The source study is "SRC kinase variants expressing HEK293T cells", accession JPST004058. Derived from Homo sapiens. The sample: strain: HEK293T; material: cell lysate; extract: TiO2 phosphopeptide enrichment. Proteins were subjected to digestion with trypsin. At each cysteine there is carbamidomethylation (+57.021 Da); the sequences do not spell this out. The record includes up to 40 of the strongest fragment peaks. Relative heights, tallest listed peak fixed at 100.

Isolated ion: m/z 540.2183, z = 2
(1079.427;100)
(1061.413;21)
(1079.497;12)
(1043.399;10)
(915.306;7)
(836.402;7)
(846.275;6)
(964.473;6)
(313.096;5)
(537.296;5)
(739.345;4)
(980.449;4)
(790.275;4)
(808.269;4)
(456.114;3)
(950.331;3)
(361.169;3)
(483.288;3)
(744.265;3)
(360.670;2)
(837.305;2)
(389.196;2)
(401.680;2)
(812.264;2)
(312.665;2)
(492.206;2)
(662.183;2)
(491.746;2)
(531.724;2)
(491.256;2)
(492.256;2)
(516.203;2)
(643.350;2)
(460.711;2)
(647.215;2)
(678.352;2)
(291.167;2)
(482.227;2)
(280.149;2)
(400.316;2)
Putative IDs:
1) Y[Phospho]PDSHQPR, 90%
Elemental formula: C43H63N14O17P
Calculated monoisotopic mass: 1078.4233 Da
Explained intensity: 53%
Source protein: HCLS1-associated protein X-1 (HAX1, O00165)
Observed mass: 1078.422 Da
Order not shown by the fragments: H5-Q6, P7-R8
Ions assigned: 312.665 y5++, 313.096 a2+, 361.169 y6-H2O++, 456.114 b3+, 537.296 y4+, 739.345 y6+, 808.269 b6+, 836.402 y7+, 1079.427 prec+